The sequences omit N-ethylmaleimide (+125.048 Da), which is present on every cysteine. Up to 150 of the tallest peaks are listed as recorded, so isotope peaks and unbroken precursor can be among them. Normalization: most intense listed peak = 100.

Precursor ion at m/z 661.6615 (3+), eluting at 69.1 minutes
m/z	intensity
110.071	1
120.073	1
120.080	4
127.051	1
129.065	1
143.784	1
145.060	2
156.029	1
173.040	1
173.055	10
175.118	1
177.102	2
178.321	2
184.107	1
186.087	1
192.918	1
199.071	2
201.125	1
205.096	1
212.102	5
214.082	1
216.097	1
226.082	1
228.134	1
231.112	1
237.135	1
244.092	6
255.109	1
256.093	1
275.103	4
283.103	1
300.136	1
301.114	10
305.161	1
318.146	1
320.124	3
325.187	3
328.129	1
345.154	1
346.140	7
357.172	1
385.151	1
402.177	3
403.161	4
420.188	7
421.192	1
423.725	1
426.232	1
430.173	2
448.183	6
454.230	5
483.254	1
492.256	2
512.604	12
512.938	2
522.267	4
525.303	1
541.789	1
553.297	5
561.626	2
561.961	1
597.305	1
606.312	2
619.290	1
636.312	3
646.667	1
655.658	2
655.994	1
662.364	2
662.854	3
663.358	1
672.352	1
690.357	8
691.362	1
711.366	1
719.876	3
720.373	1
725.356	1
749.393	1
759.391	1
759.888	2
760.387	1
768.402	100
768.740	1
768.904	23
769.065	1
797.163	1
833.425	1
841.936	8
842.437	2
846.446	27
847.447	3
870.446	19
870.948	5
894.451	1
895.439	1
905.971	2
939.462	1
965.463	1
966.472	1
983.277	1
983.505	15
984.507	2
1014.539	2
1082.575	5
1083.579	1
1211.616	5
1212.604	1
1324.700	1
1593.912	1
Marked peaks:
| m/z | ion |
|---|---|
| 175.118 | y1 +R |
| 522.267 | y4 +PYS |
| 636.312 | y5 +N |
| 749.393 | y6 +L |
| 846.446 | y7 +P |
| 423.725 | y7^2 |
| 983.505 | y8 +H |
| 492.256 | y8^2 |
| 1082.575 | y9 +V |
| 541.789 | y9^2 |
| 1211.616 | y10 +E |
| 606.312 | y10^2 |
| 1324.700 | y11 +I |
| 719.876 | y12^2 +N |
| 768.402 | y13^2 +P |
| 841.936 | y14^2 +F |
| 870.446 | y15^2 +G |
| 905.971 | y16^2 +A |
| 173.055 | b2 +DG |
| 244.092 | b3 +A |
| 301.114 | b4 +G |
| 448.183 | b5 +F |
| 483.254 | y8-H2O^2 |
| 597.305 | y10-H2O^2 |
| 711.366 | y12-NH3^2 |
| 759.391 | y13-H2O^2 |
| 759.888 | y13-NH3^2 |
| 833.425 | y14-NH3^2 |
| 226.082 | b3-H2O |
| 283.103 | b4-H2O |
| 430.173 | b5-H2O |
| 145.060 | a2 |
| 216.097 | a3 |
| 420.188 | a5 |
| 655.658 | prec-H2O^3 |
| 129.065 | int(GA) |
| 177.102 | int(GF-CO) |
| 184.107 | int(PN-CO) |
| 186.087 | int(GAG) |
| 205.096 | int(GF) |
| 212.102 | int(PN) |
| 228.134 | int(NI) |
| 237.135 | int(VH) |
| 325.187 | int(PNI) |
| 454.230 | int(PNIE) |
| 553.297 | int(PNIEV) |
| 690.357 | int(PNIEVH) |
| 110.071 | imm(H) |
| 120.080 | imm(F) |
| 421.192 | a5+i |
| 655.994 | prec-H2O^3+i |
| 691.362 | int(PNIEVH)+i |
| 720.373 | y12^2+i |
| 760.387 | y13-NH3^2+i |
| 768.904 | y13^2+i |
| 842.437 | y14^2+i |
| 847.447 | y7+i |
| 870.948 | y15^2+i |
| 984.507 | y8+i |
| 1083.579 | y9+i |
Candidates, best first:
1) DGAGFPNIEVHPLNPYSR - 99%
Modified residues: none | Monoisotopic mass: 1981.9646 Da | Precursor mass error: -1.0 ppm | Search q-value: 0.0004 | Protein: [histone H3]-trimethyl-L-lysine(4) demethylase (FGENESH: predicted gene_7.265, A0A0K3CE53) | Position in protein: 564-581 | Protein's organism: Rhodotorula toruloides | Observed mass: 1981.963 Da | Order taken from the database: D1-G2, P15-S17

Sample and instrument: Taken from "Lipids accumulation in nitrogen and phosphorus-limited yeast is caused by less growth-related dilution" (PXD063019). The study covers Yarrowia lipolytica and Rhodotorula toruloides. Sample conditions: strain: IFO0880; material: cells; method: label-free data-dependent acquisition, Orbitrap Fusion Lumos. Proteolysis was carried out with trypsin. Fragmentation = HCD.